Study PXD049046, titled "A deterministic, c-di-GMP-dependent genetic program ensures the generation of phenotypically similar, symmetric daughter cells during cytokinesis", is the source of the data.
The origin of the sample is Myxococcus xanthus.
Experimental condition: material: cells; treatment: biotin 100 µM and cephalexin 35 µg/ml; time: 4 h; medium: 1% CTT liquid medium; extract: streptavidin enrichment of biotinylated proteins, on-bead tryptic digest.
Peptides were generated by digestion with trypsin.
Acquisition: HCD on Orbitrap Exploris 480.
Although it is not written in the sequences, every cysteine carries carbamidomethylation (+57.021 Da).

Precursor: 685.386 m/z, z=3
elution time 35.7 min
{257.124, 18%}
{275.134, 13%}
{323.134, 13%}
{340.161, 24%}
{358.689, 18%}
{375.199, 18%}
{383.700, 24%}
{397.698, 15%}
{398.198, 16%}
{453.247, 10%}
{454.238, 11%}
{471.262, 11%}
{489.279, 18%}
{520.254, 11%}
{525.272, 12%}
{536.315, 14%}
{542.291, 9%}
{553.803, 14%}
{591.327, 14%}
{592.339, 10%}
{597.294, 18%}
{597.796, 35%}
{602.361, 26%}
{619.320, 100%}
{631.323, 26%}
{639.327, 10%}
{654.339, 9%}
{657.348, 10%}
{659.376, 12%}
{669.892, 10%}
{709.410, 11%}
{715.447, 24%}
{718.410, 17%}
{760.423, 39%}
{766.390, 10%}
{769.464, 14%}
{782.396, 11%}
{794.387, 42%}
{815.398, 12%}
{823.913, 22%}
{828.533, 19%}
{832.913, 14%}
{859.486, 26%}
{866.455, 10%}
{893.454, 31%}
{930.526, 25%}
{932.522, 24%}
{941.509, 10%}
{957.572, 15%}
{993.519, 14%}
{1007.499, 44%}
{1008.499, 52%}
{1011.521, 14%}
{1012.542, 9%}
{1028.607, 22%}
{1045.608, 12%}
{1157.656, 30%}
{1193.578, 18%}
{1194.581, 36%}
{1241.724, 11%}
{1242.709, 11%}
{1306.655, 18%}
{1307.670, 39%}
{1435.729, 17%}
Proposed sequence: RTDFVPPPTLAVTEELLR
How sure: 0.90
Modified residues: none | Monoisotopic mass: 2053.1208 Da | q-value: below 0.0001 | Neutral mass: 2053.136 Da
What each peak is:
- 619.320: b5
- 760.423: y6
- 893.454: b8-NH3
- 859.486: y7
- 930.526: y8
- 358.689: b6^2
- 718.410: y13^2
- 1011.521: b9
- 553.803: b10-H2O^2
- 591.327: a5
- 993.519: b9-H2O
- 659.376: y5
- 520.254: b4
- 1241.724: y11
- 709.410: y13-H2O^2
- 669.892: y12^2